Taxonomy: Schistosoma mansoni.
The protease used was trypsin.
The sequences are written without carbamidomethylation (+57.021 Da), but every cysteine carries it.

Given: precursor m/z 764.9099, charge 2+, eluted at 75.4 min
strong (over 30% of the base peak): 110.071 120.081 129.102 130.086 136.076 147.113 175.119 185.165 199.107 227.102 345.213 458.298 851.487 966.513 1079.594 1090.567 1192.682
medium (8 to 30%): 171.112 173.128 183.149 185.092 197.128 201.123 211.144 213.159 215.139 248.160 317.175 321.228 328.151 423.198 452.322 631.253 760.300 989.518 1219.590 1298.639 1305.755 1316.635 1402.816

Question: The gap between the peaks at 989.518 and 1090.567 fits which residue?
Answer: The match is threonine (T): gap 101.049, residue mass 101.048.

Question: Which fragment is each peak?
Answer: 129.102 (y_1-H2O), 130.086 (y_1-NH3), 147.113 (y_1), 185.165 (a_2), 213.159 (b_2), 248.160 (y_2), 328.151 (PET internal), 345.213 (y_3), 458.298 (y_4), 631.253 (PETSTD internal), 989.518 (y_9), 1090.567 (y_10), 1219.590 (y_11), 1298.639 (y_12-H2O), 1316.635 (y_12)

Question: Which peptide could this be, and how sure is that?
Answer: IVPETSTDEVLPTK [firm]

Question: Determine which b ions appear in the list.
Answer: b2.

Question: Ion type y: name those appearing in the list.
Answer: y1, y2, y3, y4, y9, y10, y11 and y12.